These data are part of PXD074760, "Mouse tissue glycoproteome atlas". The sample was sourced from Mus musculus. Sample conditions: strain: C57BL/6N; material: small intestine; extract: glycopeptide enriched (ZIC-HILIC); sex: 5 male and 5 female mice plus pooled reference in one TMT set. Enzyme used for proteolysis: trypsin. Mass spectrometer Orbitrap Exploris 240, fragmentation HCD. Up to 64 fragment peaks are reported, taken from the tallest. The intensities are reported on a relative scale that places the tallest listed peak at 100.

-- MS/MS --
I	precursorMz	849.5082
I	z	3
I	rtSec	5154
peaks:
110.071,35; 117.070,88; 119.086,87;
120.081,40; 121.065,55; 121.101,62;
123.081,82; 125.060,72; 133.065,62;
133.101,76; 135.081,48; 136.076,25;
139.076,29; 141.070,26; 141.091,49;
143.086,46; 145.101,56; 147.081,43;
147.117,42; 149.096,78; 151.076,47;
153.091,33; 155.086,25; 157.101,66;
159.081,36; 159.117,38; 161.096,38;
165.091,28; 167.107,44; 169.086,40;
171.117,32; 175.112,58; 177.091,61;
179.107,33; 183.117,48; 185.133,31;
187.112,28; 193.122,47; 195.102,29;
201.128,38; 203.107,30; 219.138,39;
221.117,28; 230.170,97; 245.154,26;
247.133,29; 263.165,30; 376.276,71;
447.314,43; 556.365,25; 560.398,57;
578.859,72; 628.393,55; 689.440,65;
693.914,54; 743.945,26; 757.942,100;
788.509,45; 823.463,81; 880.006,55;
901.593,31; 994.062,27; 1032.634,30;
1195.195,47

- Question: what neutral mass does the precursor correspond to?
  2545.503 Da; that is (m/z − 1.00728) times 3.

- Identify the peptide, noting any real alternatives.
  - [+229.1629]-NLVNK[+229.1629]EVMQMLVELAK[+229.1629]	very high, 99%

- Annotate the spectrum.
  376.276 = y1; 447.314 = y2; 560.398 = y3; 689.440 = y4; 788.509 = y5; 901.593 = y6; 1032.634 = y7; 556.365 = b3; 578.859 = b6++; 628.393 = b7++; 693.914 = b8++; 757.942 = b9++; 823.463 = b10++; 880.006 = b11++; 994.062 = b13++; 230.170 = intact tag

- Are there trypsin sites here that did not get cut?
  1, on the C-terminal side of K5.